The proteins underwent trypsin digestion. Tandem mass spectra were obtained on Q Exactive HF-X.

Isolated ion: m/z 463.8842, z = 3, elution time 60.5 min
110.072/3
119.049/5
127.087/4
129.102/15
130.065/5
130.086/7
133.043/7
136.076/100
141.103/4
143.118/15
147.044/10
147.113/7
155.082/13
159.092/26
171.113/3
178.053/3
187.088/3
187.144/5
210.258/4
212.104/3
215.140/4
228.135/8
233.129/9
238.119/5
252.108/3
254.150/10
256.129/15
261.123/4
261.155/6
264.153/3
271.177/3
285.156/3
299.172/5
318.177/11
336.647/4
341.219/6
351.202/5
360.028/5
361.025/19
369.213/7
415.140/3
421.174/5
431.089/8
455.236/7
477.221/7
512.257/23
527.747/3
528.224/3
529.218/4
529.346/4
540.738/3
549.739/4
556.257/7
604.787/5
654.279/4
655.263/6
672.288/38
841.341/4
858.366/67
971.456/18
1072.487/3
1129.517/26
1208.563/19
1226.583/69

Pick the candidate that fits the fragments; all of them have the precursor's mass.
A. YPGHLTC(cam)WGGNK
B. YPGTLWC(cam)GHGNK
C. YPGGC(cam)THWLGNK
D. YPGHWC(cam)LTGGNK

B; YPGTLWC(cam)GHGNK.

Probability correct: 0.99
Marked peaks: 110.072 = imm(H) | 127.087 = int. PG-CO | 129.102 = y(1)-H2O | 130.086 = y(1)-NH3 | 133.043 = imm(C(cam)) | 136.076 = imm(Y) | 147.113 = y(1) | 155.082 = int. PG | 159.092 = imm(W) | 187.144 = int. TL-CO | 215.140 = int. TL | 233.129 = a(2) | 238.119 = int. PGT-H2O | 252.108 = int. GHG | 256.129 = int. PGT | 261.123 = b(2) | 261.155 = y(2) | 318.177 = y(3) | 336.647 = y(6)^2+ | 369.213 = int. PGTL | 421.174 = y(7)-NH3^2+ | 455.236 = y(4) | 512.257 = y(5) | 527.747 = y(9)-H2O^2+ | 556.257 = y(10)-H2O^2+ | 604.787 = y(11)-H2O^2+ | 655.263 = y(6)-NH3 | 672.288 = y(6) | 841.341 = y(7)-NH3 | 858.366 = y(7) | 971.456 = y(8) | 1129.517 = y(10) | 1208.563 = y(11)-H2O | 1226.583 = y(11)